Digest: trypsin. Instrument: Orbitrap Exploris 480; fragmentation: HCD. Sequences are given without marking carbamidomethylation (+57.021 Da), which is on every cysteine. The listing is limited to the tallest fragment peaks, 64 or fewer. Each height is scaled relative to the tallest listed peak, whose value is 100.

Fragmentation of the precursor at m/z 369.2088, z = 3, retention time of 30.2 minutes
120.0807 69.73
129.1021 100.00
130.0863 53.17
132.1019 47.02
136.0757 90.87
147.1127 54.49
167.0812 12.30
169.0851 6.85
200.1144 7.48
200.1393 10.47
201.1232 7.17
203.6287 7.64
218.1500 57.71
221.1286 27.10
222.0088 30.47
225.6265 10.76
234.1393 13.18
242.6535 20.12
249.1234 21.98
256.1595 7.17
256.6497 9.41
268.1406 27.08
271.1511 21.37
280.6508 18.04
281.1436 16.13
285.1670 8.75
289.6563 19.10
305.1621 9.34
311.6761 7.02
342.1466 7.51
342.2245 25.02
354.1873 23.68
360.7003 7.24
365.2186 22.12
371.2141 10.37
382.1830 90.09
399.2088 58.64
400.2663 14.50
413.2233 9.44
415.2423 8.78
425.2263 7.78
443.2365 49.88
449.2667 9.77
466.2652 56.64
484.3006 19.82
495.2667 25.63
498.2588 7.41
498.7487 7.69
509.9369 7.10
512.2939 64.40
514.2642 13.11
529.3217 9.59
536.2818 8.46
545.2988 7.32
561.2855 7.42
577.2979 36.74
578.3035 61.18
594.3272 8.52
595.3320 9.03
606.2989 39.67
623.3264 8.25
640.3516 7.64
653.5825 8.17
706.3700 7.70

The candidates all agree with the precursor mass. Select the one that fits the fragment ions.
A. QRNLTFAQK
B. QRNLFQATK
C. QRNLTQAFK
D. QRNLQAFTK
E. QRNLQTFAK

Best fit: E
How many b and y ions match? 6 for A, 6 for B, 7 for C, 8 for D and 10 for E.

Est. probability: 0.99
Ions assigned:
120.0807: immonium F
129.1021: y1-H2O
130.0863: y1-NH3
147.1127: y1
200.1393: y2-H2O
201.1232: y2-NH3
218.1500: y2
221.1286: internal TF-CO
249.1234: internal TF
256.6497: b4++
268.1406: b2-NH3
271.1511: internal RN
285.1670: b2
311.6761: b5-H2O++
365.2186: y3
371.2141: a3
382.1830: b3-NH3
399.2088: b3
466.2652: y4
484.3006: a4
495.2667: b4-NH3
512.2939: b4
577.2979: y5-NH3
594.3272: y5
623.3264: b5-NH3
640.3516: b5